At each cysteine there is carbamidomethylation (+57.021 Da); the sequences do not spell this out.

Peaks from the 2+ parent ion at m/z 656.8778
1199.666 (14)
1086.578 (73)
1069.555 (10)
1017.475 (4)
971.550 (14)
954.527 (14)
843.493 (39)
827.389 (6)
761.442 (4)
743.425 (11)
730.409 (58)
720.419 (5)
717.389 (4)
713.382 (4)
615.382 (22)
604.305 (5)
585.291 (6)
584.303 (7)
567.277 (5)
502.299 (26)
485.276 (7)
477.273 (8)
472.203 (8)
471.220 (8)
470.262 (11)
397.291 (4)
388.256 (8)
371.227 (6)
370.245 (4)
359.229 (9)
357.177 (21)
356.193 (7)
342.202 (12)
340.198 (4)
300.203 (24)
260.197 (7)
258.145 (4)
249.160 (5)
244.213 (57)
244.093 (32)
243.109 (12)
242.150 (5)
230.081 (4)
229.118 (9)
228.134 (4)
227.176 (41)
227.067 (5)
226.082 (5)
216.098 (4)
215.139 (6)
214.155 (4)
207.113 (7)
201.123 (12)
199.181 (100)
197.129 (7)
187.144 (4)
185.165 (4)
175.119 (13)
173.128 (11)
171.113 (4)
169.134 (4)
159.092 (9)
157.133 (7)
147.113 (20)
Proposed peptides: {"ILDQIDINQLK": 0.99}
Modified residues: none; Calculated monoisotopic mass: 1311.7398 Da; Precursor mass error: +0.9 ppm; Matched intensity: 71%; Cleavages seen: 10 of 10; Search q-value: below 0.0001; Organism: Entamoeba histolytica; Residues the ladder does not order: none
Peak assignments: y1 (147.113), y2 (260.197), y3 (388.256), y4 (502.299), y5 (615.382), y6 (730.409), y7 (843.493), y8 (971.550), y9 (1086.578), y10 (1199.666), b2 (227.176), b3 (342.202), b4 (470.262), y3-H2O (370.245), y3-NH3 (371.227), y4-NH3 (485.276), y6-NH3 (713.382), y8-NH3 (954.527), y8-H2O 2+ (477.273), y9-NH3 (1069.555), a2 (199.181), internal LD-CO (201.123), internal QI-CO (214.155), internal DQ-CO (216.098), internal IN (228.134), internal LD (229.118), internal QI (242.150), internal NQ (243.109), internal DQ (244.093), internal INQ (356.193), internal LDQ (357.177), internal DINQ (471.220), internal DQID (472.203)

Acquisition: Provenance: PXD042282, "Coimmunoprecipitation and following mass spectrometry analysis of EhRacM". The sample derives from Entamoeba histolytica HM-1:IMSS. The digest was prepared with trypsin. Acquisition instrument: Orbitrap Fusion Lumos.